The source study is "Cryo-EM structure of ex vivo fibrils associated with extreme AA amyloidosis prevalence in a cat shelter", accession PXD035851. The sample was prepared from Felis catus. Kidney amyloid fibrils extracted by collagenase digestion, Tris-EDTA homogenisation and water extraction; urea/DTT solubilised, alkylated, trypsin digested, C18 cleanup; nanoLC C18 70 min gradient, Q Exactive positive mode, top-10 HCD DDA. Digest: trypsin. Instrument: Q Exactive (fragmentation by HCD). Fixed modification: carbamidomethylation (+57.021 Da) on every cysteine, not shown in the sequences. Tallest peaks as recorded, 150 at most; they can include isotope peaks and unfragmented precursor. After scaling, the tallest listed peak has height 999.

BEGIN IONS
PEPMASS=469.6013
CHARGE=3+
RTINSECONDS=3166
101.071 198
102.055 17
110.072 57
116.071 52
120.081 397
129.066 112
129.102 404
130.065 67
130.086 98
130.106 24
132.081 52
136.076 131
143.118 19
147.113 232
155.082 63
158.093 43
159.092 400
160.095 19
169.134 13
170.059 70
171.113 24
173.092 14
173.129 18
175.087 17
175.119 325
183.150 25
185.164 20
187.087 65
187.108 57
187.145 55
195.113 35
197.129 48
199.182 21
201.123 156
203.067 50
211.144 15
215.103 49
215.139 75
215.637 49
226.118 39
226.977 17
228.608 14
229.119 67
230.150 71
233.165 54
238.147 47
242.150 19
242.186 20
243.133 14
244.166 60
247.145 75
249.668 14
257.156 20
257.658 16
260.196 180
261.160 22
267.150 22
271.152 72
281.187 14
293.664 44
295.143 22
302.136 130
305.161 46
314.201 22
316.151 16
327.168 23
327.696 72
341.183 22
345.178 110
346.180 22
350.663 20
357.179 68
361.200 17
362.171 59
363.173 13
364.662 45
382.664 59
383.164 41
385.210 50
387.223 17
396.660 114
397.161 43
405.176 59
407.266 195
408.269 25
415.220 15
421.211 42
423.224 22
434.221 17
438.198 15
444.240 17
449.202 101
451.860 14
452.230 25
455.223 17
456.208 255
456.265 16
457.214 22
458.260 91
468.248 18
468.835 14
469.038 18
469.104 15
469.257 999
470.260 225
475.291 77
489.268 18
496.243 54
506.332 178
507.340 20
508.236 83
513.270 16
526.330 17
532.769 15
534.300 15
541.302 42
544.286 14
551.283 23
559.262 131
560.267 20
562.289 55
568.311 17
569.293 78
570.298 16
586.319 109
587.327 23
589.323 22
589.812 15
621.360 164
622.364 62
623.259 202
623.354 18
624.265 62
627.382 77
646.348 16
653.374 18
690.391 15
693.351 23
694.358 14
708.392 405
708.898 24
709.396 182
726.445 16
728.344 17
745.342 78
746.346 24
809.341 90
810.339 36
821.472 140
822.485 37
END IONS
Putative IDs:
- TKDLQLSDVFLK, 0.99
Modified residues: none
Chemical formula: C64H107N15O20
Error: +0.3 ppm
Matched intensity: 40%
Backbone bonds with an ion: 11 of 11
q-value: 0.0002
Protein: Complement component C6 (C6, A0ABI7YTL9)
Protein positions: 328-339
Organism: Felis catus
Neutral mass: 1405.782 Da
Explained peaks:
101.071 → imm(Q)
120.081 → imm(F)
129.102 → y1-H2O
130.086 → y1-NH3
130.106 → y1-H2O M+1
147.113 → y1
173.092 → b3²⁺
230.150 → b2
242.186 → y2-H2O
260.196 → y2
293.664 → b5²⁺
302.136 → int. SDV
316.151 → int. LSD
327.168 → b3-H2O
345.178 → b3
346.180 → b3 M+1
357.179 → int. DLQ
362.171 → int. DVF
363.173 → int. DVF M+1
385.210 → b7-NH3²⁺
407.266 → y3
408.269 → y3 M+1
415.220 → int. LSDV
449.202 → int. SDVF
458.260 → b4
470.260 → int. DLQL
506.332 → y4
507.340 → y4 M+1
568.311 → b5-H2O
569.293 → b5-NH3
570.298 → b5-NH3 M+1
586.319 → b5
587.327 → b5 M+1
589.323 → y10²⁺
621.360 → y5
622.364 → y5 M+1
653.374 → y11²⁺
708.392 → y6
709.396 → y6 M+1
821.472 → y7